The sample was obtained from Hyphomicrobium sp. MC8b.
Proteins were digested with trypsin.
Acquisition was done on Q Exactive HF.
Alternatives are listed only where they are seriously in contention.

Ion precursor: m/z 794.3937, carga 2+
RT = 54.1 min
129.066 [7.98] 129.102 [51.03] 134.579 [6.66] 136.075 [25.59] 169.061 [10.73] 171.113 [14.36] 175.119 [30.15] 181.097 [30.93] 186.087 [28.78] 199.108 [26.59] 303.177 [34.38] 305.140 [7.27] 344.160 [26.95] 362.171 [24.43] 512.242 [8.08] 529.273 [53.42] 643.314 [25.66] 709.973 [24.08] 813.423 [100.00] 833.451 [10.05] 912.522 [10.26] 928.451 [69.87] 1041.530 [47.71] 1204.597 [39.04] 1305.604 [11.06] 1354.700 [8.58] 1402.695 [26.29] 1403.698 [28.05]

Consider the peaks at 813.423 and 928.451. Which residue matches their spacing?
Observed 115.028, residue mass 115.027, matched to aspartate (D).

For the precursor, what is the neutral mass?
That works out to 1586.773 Da: (m/z − 1.00728) × 2.

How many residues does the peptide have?
14 residues.

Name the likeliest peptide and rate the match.
1) GQPTYLDGLNPEQR [99%]

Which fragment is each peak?
imm. Y = 136.075, b2-NH3 = 169.061, int(GL) = 171.113, y1 = 175.119, int(PT-H2O) = 181.097, b2 = 186.087, int(PT) = 199.108, y2 = 303.177, int(PTY-H2O) = 344.160, int(PTY) = 362.171, y4-NH3 = 512.242, y4 = 529.273, y5 = 643.314, y7 = 813.423, y8 = 928.451, y9 = 1041.530, y10 = 1204.597, y12 = 1402.695, y12 isotope = 1403.698

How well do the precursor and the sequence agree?
From the calculated m/z, 794.3917, an error of +2.5 ppm follows.

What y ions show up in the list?
y1, y2, y4, y5, y7, y8, y9, y10 and y12.

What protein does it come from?
DNA 3'-5' helicase (SAMN04488557_0245, A0A1I7MU47, Hyphomicrobium facile), residues 52 to 65.